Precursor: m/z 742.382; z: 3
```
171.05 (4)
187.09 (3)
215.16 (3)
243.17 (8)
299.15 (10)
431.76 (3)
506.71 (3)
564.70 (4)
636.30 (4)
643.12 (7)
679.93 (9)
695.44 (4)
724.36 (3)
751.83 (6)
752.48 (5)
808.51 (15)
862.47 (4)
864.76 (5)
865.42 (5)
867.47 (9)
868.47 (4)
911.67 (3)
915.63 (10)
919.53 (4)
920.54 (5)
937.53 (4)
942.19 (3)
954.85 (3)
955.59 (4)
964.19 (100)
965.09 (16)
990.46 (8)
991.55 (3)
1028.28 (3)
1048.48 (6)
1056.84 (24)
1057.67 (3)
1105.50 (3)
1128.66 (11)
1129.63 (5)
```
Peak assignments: 636.30 y5, 862.47 y7 +PE, 431.76 y7 2+, 919.53 y8 +G, 990.46 y9 +A, 751.83 y13 2+, 915.63 y16 2+ +TLL, 964.19 y17 2+ +P, 1028.28 y18 2+ +Q, 1056.84 y19 2+ +G, 171.05 b2 +IG, 299.15 b3 +Q, 911.67 b17 2+, 808.51 y14 2+ or a8, 991.55 y9 isotope
Suggested sequence: IGQPTLLLYVDAGPETMTQR with a sodium ion in place of a proton (+21.982 Da) (unlocalised) (prob. 0.90)
Organism: Homo sapiens
Observed mass: 2224.124 Da

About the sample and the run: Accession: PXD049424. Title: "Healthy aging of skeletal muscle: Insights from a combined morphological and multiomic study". Sample from Homo sapiens. The sample: material: skeletal muscle biopsy; clinical group: healthy (no neuromuscular disorder); extract: whole tissue protein lysate, tryptic digest. The protein sample was treated with trypsin for digestion. Note that the data were acquired on Orbitrap Fusion Lumos with HCD fragmentation. Fragments were measured at unit resolution, so match them within 0.5 m/z.